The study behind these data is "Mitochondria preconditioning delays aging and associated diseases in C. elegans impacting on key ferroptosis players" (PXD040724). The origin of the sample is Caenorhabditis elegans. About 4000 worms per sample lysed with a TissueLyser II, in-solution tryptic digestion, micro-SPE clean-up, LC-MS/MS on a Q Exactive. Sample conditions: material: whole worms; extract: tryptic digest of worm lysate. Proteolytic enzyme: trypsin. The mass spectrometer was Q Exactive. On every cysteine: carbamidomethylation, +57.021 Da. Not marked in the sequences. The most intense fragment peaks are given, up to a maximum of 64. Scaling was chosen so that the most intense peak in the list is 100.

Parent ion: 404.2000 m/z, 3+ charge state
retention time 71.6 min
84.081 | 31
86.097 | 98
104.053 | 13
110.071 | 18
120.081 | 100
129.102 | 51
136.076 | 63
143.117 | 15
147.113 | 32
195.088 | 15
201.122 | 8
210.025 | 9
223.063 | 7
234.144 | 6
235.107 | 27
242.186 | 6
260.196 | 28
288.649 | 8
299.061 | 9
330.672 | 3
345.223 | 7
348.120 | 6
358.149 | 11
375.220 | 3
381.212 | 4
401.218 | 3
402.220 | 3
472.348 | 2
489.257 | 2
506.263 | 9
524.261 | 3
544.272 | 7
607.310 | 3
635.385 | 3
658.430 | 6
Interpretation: YGHVFTMDLK
Estimated confidence: 99%
Also possible: n/a
Molecular formula: C56H83N13O15S
Error: -5.8 ppm
Explained intensity: 79%
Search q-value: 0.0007
Source protein: R151.8A protein (R151.8A, G5EG26)
Position in protein: 34-43
Protein's organism: Caenorhabditis elegans
Measured neutral mass: 1209.578 Da
Residues the ladder does not order: G2-H3, V4-F5
Ion assignments:
immonium K-NH3 84.081
immonium L/I 86.097
immonium M 104.053
immonium H 110.071
immonium F 120.081
y1-H2O 129.102
immonium Y 136.076
y1 147.113
int(GH) 195.088
y2-H2O 242.186
y2 260.196
int(TMD) 348.120
b3 358.149
y3 375.220
y4 506.263
y9++ 524.261
y5 607.310